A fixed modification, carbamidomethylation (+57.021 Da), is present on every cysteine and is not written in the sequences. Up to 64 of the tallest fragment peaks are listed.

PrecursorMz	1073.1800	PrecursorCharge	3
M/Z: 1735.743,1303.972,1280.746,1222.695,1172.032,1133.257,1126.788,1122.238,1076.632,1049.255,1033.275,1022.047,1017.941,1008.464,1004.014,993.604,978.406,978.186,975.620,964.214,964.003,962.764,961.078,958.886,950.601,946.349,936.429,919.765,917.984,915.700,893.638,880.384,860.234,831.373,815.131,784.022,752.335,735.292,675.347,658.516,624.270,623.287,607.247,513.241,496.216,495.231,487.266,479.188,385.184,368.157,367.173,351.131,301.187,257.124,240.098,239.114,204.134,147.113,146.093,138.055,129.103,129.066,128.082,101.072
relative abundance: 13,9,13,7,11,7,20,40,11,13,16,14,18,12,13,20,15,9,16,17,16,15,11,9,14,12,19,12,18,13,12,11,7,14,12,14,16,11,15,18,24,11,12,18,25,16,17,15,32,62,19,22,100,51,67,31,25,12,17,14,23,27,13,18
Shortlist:
#1 QQQQQQQQQQQQQQQQQQHVTSWPGK with an M+1 precursor	low
What each peak is:
- 101.072: a1
- 129.103: y1-H2O
- 147.113: y1
- 204.134: y2
- 239.114: b2-H2O
- 240.098: b2-NH3
- 257.124: b2
- 301.187: y3
- 367.173: b3-H2O
- 368.157: b3-NH3
- 385.184: b3
- 487.266: y4
- 495.231: b4-H2O
- 496.216: b4-NH3
- 513.241: b4
- 623.287: b5-H2O
- 624.270: b5-NH3
- 675.347: y6
- 752.335: b6-NH3
- 880.384: b7-NH3

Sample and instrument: The sample analysed here came from Homo sapiens. Nuclear protein extracts of untreated PBMCs, split into four fractions, digested and analysed by LC-MS/MS on a Q Exactive high-resolution mass spectrometer. Sample details: material: peripheral blood mononuclear cells; treatment: untreated control; extract: nuclear proteins; method: Q Exactive LC-MS/MS. The protease used was trypsin. The technique used to fragment the peptides was HCD.